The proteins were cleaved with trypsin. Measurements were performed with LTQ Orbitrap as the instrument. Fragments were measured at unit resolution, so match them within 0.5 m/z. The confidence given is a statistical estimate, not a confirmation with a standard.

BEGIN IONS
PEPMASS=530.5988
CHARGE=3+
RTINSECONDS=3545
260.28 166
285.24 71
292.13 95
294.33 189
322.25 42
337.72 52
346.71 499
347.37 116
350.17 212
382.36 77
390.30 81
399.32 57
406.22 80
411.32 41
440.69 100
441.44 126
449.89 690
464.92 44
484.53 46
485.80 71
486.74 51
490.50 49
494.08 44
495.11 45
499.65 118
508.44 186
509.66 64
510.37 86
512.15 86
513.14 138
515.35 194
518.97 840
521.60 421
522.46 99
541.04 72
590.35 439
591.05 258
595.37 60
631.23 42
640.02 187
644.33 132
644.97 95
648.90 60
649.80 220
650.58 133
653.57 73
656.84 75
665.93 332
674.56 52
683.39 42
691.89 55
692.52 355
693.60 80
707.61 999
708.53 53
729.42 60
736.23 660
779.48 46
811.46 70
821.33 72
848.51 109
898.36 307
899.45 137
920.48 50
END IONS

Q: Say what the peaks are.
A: 449.89 (b7++) | 346.71 (y6++) | 692.52 (y6+) | 898.36 (b7+) | 294.33 (y2+) | 640.02 (b11-H2O++) | 508.44 (y4+) | 899.45 (b7+ 13C) | 512.15 (y9++) | 390.30 (y7++) | 406.22 (b6++) | 693.60 (y6+ 13C) | 382.36 (b3+) | 653.57 (y11++) | 285.24 (b2+) | 811.46 (b6+) | 595.37 (y5+) | 648.90 (b11++) | 779.48 (y7+) | 683.39 (b5+)

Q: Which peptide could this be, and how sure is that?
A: FHPWDQSPSVDLR(+6.02), secure, 99%